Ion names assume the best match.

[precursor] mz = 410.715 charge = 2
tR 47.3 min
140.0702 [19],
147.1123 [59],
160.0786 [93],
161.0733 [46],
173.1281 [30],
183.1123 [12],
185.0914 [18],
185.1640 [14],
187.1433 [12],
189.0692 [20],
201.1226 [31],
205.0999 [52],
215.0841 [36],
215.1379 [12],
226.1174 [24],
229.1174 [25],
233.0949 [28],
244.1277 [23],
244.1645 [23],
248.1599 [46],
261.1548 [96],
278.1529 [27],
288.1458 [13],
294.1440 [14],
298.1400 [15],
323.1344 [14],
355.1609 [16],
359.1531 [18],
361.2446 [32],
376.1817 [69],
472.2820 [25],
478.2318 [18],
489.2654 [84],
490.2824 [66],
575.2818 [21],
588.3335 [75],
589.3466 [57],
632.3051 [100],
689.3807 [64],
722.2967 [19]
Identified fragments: {"y1": 147.11, "internal TV-CO": 173.13, "internal TV-H2O": 183.11, "internal TV": 201.12, "a2": 205.10, "b2-H2O": 215.08, "internal ID": 229.12, "b2": 233.09, "y2-NH3": 244.13, "y2": 261.15, "y3-NH3": 359.15, "y3": 376.18, "y4": 489.27, "y5": 588.33, "y6": 689.38}
Potential peptides:
* MTVIDNK | almost certain
Chemical formula: C34H61N9O12S
Theoretical neutral mass: 819.4160 Da
Matched intensity: 48%
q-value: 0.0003
Source protein: GTP cyclohydrolase 1 (folE, Q6MK87)
Organism: Bdellovibrio bacteriovorus
Precursor neutral mass: 819.415 Da

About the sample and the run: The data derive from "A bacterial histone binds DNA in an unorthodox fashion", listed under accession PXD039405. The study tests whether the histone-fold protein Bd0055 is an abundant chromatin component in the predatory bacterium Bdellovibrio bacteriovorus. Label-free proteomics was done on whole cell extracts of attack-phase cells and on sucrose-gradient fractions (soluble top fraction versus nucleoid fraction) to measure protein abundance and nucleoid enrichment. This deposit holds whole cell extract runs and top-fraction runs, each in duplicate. The sample: organism: Bdellovibrio bacteriovorus; material: cells; extract: whole cell extract; method: Q Exactive, HCD, 120 min gradient. Digest: trypsin. The fragmentation method was HCD.